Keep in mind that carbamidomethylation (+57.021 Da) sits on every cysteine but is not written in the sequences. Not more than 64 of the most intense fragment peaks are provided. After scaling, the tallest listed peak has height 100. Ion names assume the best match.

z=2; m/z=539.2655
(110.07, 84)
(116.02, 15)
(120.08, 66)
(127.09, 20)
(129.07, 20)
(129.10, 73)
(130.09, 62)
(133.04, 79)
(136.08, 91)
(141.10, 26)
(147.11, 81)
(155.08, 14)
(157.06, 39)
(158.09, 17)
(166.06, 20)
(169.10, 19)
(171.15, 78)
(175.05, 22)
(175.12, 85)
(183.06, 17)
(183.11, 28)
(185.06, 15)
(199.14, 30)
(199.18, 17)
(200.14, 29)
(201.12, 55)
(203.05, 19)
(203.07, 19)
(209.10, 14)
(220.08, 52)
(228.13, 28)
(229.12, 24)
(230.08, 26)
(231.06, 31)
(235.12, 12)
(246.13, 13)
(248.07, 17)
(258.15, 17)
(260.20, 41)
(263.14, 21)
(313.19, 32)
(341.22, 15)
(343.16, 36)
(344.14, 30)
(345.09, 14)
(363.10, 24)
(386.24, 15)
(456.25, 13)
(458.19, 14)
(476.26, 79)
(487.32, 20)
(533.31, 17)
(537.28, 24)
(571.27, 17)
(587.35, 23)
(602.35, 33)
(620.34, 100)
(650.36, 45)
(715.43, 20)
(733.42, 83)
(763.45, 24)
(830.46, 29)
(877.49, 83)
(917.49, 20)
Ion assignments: 129.10 -> y1-H2O, 130.09 -> y1-NH3, 133.04 -> a1, 147.11 -> y1, 220.08 -> a2, 248.07 -> b2, 260.20 -> y2, 341.22 -> int. NLL, 343.16 -> int. IDN, 344.14 -> int. DID, 345.09 -> b3-H2O, 363.10 -> b3, 456.25 -> int. IDNL, 458.19 -> int. DIDN, 487.32 -> y4, 602.35 -> y5, 715.43 -> y6, 830.46 -> y7, 917.49 -> y8
Call: CSDIDNLLK
Match confidence: secure
Molecular formula: C44H76N12O17S
Calculated monoisotopic mass: 1076.5172 Da
Explained intensity: 30%
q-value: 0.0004
Precursor neutral mass: 1076.516 Da

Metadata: Species listed for the study: Spodoptera frugiperda and Trichoplusia ni. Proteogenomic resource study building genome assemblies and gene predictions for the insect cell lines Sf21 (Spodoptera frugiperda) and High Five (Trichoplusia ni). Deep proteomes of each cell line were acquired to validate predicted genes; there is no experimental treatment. The protein sample was treated with trypsin for digestion. Peaks come from MaxQuant's processed lists, in which most multiply charged fragments are given as 1+.